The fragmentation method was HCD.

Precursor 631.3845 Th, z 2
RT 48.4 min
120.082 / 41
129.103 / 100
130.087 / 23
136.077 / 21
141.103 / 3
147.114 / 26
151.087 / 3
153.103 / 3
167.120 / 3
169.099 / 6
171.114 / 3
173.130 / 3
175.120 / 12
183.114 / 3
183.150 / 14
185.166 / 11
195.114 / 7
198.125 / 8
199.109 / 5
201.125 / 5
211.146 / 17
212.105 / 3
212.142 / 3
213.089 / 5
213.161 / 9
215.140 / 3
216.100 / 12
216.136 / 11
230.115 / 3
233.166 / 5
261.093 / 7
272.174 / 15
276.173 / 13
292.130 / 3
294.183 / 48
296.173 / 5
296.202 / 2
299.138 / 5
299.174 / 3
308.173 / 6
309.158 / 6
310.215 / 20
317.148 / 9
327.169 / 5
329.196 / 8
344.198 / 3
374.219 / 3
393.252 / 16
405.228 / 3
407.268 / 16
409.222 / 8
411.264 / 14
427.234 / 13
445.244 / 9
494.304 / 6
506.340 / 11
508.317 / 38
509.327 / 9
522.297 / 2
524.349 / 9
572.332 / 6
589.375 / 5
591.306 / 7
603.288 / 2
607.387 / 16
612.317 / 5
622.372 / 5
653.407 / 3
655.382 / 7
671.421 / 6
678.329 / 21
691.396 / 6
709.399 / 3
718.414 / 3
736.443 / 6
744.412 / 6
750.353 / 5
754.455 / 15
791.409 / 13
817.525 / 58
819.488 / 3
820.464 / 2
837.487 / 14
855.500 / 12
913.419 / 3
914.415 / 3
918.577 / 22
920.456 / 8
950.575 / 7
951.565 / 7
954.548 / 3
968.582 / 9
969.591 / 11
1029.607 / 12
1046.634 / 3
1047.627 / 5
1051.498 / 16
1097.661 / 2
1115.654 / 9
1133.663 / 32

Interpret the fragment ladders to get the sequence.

Converting the precursor at m/z 631.3845 (2+) to neutral mass gives 1260.754 Da.

y series | from C-terminus | start H2O + H+ (19.018):
y1 147.114: +128.096 = K
y2 294.183: +147.069 = F
y3 407.268: +113.085 = L/I
y4 508.317: +101.049 = T
y5 607.387: +99.070 = V
y7 817.525: +210.138 = possibly L/I + P
y8 918.577: +101.052 = T
y9 1046.634: +128.057 = Q
y10 1133.663: +87.029 = S
Last y ion to whole peptide (MH+): 128.10 = K

With a proton (1.007) as the starting point, the b ladder from the N-terminus reads:
b2 216.136: +215.129 = possibly K + S
b3 344.198: +128.062 = Q
b4 445.244: +101.046 = T
b6 655.382: +210.138 = possibly L/I + P
b7 754.455: +99.073 = V
b8 855.500: +101.045 = T
b9 968.582: +113.082 = L/I
b10 1115.654: +147.072 = F
MH+ - H2O - last b ion: 128.10 = K

These steps get as far as KSQT{210.138}VTLFK, leaving the gaps open. Mass does not tell L from I, so L stands for either.

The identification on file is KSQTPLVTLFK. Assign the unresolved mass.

PL weighs 210.137, for the gap of 210.138.
The peptide's calculated mass is 1260.744 Da.

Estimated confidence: 99%
What each peak is: immonium F = 120.082, y1-H2O = 129.103, y1-NH3 = 130.087, y1 = 147.114, int VT-CO = 173.130, int VT-H2O = 183.114, int PL-CO = 183.150, int LV-CO = 185.166, b2-H2O = 198.125, b2-NH3 = 199.109, int VT = 201.125, int PL = 211.146, int QT-H2O = 212.105, int LV = 213.161, int TL = 215.140, int SQ = 216.100, b2 = 216.136, int QT = 230.115, y2-H2O = 276.173, y2 = 294.183, int SQT-H2O = 299.138, int PLV = 310.215, int SQT = 317.148, b3-NH3 = 327.169, b3 = 344.198, y3 = 407.268, int TPLV = 411.264, b4-H2O = 427.234, b4 = 445.244, y4 = 508.317, int PLVTL = 524.349, y5-H2O = 589.375, y5 = 607.387, b6 = 655.382, int PLVTLF = 671.421, b7-H2O = 736.443, b7 = 754.455, y7 = 817.525, b8-H2O = 837.487, b8 = 855.500, y8 = 918.577, b9-H2O = 950.575, b9-NH3 = 951.565, b9 = 968.582, b9+i = 969.591, y9-NH3 = 1029.607, y9 = 1046.634, b10 = 1115.654, y10 = 1133.663